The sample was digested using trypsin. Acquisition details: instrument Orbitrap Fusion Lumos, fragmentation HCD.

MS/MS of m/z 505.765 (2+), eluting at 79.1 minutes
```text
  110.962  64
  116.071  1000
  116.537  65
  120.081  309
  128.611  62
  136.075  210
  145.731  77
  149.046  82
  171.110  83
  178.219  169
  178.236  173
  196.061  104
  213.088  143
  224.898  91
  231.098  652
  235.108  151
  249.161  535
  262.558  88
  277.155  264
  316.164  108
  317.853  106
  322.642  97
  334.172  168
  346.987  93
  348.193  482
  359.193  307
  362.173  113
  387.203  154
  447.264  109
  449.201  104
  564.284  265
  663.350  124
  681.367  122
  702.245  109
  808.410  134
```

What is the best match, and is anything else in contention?
YIAVSFVDP
Chance of being right: 99%

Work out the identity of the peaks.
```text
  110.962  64 ?
  116.071  1000 y1
  116.537  65 ?
  120.081  309 imm F
  128.611  62 ?
  136.075  210 imm Y
  145.731  77 ?
  149.046  82 ?
  171.110  83 ?
  178.219  169 ?
  178.236  173 ?
  196.061  104 ?
  213.088  143 y2-H2O
  224.898  91 ?
  231.098  652 y2
  235.108  151 int. SF
  249.161  535 a2
  262.558  88 ?
  277.155  264 b2
  316.164  108 ?
  317.853  106 ?
  322.642  97 ?
  334.172  168 ?
  346.987  93 ?
  348.193  482 b3
  359.193  307 ?
  362.173  113 int. FVD
  387.203  154 ?
  447.264  109 b4
  449.201  104 ?
  564.284  265 ?
  663.350  124 b6-H2O
  681.367  122 b6
  702.245  109 ?
  808.410  134 ?
```

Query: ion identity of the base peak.
You are looking at y1 at m/z 116.071, which corresponds to the last residue (P), charge 1+.

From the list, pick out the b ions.
b2, b3, b4 and b6.

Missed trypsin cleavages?
No site was missed.